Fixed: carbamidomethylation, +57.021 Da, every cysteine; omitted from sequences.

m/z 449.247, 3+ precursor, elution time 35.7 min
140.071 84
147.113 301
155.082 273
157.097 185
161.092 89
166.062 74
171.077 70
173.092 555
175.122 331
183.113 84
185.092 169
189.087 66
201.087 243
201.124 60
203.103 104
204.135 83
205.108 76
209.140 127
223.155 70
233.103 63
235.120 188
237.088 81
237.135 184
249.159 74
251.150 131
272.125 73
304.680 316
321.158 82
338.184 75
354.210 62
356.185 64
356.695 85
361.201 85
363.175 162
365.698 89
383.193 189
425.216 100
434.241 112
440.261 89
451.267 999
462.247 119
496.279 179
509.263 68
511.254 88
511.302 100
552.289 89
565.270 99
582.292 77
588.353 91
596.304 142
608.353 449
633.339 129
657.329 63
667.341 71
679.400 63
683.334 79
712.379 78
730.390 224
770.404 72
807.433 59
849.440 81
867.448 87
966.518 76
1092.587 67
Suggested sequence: VGPPSTGAAPAGHVK (almost certain, 99%)
Bonds covered: 8 of 14 | Species: Bombyx mori
Labelled peaks:
ion	m/z
y1	147.113
b2	157.097
y6²⁺	304.680
PAGH internal	363.175
PPST internal	383.193
y4	440.261
PAGHV internal	462.247
PPSTGA internal	511.254
y5	511.302
b7	596.304
y6	608.353
b8	667.341
y12	1092.587

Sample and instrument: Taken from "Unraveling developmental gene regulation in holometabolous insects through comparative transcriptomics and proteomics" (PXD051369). Material from Bombyx mori was analysed. The protein sample was treated with trypsin for digestion. Fragmentation was carried out by HCD, with Orbitrap Exploris 480 as the instrument.